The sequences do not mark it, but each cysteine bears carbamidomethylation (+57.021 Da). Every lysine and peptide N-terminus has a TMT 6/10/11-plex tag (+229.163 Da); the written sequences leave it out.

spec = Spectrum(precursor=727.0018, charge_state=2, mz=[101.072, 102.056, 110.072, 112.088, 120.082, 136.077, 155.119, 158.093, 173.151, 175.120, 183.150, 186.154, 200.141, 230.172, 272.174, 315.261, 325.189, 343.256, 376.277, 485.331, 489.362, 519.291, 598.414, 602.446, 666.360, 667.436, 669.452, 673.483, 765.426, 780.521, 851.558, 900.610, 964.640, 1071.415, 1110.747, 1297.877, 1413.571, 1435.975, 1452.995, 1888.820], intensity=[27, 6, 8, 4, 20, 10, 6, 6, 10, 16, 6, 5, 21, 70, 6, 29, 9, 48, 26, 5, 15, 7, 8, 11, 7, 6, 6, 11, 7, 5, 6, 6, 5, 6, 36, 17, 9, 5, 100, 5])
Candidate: LPLNLALLK (99%)
Mods: only the fixed ones | Formula: C64[13C]8H127N13[15N]2O15 | Cleavages seen: 7 of 8 | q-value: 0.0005 | Organism: Cupriavidus necator | Order not fixed by the main ion series: P2-L3
Annotation:
mz,ion
376.277,y_1
489.362,y_2
602.446,y_3
673.483,y_4
900.610,y_6
1110.747,y_8
343.256,b_1
667.436,b_4
780.521,b_5
851.558,b_6
964.640,b_7
315.261,a_1
1452.995,precursor
325.189,int PLN
230.172,tag ion

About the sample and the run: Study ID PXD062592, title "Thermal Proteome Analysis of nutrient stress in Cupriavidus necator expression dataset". Taxonomy: Cupriavidus necator H16. Conditions of this sample: strain: H16; material: cells. For digestion, trypsin was used. Spectrometer: Q Exactive. These are deconvoluted peaks, so an ion of higher charge, the precursor included, can appear at its 1+ m/z.